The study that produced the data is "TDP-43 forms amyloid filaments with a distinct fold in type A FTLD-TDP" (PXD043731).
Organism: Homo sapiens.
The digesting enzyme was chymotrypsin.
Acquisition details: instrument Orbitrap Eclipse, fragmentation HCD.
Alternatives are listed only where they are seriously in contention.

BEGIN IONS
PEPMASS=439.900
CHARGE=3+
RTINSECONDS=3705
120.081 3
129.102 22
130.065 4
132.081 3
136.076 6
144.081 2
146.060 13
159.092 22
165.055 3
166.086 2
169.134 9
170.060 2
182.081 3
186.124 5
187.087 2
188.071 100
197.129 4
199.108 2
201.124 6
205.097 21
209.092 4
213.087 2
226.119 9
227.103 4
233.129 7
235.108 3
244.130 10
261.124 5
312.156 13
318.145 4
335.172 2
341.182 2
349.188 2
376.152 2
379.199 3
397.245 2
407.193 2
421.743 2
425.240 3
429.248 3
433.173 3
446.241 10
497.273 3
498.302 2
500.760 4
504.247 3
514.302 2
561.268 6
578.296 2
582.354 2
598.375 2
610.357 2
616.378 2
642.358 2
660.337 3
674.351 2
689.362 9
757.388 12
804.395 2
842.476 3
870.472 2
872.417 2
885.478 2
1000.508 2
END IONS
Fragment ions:
159.092,imm. W
205.097,y1
312.156,PVD internal
244.130,b2
446.241,PYGK internal
689.362,b6
226.119,b2-18
136.076,imm. Y
561.268,b5
227.103,b2-17
318.145,PYG internal
500.760,b9(2+)
504.247,b4
425.240,PVDI internal
433.173,DPYG internal
1000.508,b9
349.188,YGK internal
187.087,y1-18
642.358,PYGKPV internal
885.478,b8
376.152,DPY internal
341.182,b3
Match: KDPYGKPVDIW
Posterior probability: 50%
Lower-ranked matches: KDPYGKPVDLW (confidence 50%)
I/L variants: identical fragment masses.